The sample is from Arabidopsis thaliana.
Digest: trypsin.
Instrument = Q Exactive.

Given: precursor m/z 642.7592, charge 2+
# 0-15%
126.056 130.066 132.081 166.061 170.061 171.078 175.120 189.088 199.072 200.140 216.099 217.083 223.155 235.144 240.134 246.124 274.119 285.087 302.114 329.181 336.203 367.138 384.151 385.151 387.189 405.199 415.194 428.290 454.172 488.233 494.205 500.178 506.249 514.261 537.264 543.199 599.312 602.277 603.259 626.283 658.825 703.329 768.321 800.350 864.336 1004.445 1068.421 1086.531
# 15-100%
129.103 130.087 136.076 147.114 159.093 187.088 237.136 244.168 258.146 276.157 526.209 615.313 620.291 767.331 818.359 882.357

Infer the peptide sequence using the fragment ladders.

Neutral precursor mass: 1283.504 Da, from m/z 642.7592 at charge 2+.

Start at 19.018 (water plus a proton) and follow the y series from the C-terminus:
y1 147.114: +128.096 = K
y2 276.157: +129.043 = E
y3 405.199: +129.042 = E
y4 506.249: +101.050 = T
y5 620.291: +114.042 = N
y6 767.331: +147.040 = M(+15.99)
y7 882.357: +115.026 = D
Step from the last y ion to MH+: 402.15 = an unread stretch

Putting the steps together: [gap 402.15]DM[Oxidation]NTEEK. This is not a full sequence.

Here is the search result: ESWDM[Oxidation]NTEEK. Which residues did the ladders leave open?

The gap of 402.15 is ESW, calculated 402.154.
The peptide's calculated mass is 1283.498 Da.

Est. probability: 99%
Peak annotations:
159.093 immonium W
129.103 y1-H2O
882.357 y7
818.359 y7-CH4SO
147.114 y1
767.331 y6
620.291 y5
276.157 y2
258.146 y2-H2O
526.209 y8-NH3^2
130.087 y1-NH3
703.329 y6-CH4SO
506.249 y4
199.072 b2-H2O
387.189 y3-H2O
189.088 a2
500.178 b4-H2O
385.151 b3-H2O
405.199 y3
246.124 int. SW-CO
603.259 y5-NH3
864.336 y7-H2O
217.083 b2
274.119 int. SW
602.277 y5-H2O
216.099 int. NT
488.233 y4-H2O
302.114 int. WD